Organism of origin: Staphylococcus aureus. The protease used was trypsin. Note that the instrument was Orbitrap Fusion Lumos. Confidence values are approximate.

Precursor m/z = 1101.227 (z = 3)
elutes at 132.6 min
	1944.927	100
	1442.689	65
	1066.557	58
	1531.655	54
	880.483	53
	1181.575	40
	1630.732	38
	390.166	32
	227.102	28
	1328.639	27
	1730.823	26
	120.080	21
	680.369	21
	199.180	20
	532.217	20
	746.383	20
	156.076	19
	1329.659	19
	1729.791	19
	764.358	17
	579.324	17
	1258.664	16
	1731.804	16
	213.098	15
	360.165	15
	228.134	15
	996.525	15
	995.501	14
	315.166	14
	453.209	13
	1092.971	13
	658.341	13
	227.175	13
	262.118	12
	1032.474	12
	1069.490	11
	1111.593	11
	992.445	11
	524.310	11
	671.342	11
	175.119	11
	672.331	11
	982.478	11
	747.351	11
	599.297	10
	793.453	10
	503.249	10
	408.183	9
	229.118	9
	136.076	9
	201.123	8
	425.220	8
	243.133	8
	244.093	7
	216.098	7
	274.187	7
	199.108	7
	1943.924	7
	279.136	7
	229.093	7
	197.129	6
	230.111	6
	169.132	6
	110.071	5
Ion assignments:
- y1 +R, 175.119
- y2 +V, 274.187
- y5 +GTF, 579.324
- y6 +T, 680.369
- y7 +L, 793.453
- y8 +S, 880.483
- y9 +D, 995.501
- y10 +A, 1066.557
- y11 +D, 1181.575
- y12 +F, 1328.639
- y13 +N, 1442.689
- y17, 1944.927
- b2 +II, 227.175
- b10, 1111.593
- b11 +F, 1258.664
- b5-H2O, 524.310
- a2, 199.180
- internal-VP-CO, 169.132
- internal-VP, 197.129
- internal-PE-CO, 199.108
- internal-SL, 201.123
- internal-PE, 227.102
- internal-IN, 228.134
- internal-NN, 229.093
- internal-VE, 229.118
- internal-EI, 243.133
- internal-NF, 262.118
- internal-PEY, 390.166
- internal-PEYL, 503.249
- internal-PEYLNF, 764.358
- Imm-F, 120.080
- Imm-Y, 136.076
Ranked matches:
1. IIVESVEINNFVPEYLNFDADSLTGTFVR | 99%
Molecular formula: C151H229N35O48
Monoisotopic mass: 3300.6554 Da
Explained intensity: 59%
Bonds covered: 15 of 28
Neutral mass: 3300.659 Da
Specificity: one end was not made by the enzyme
Order taken from the database: V3-N10, P13-L16, G25-F27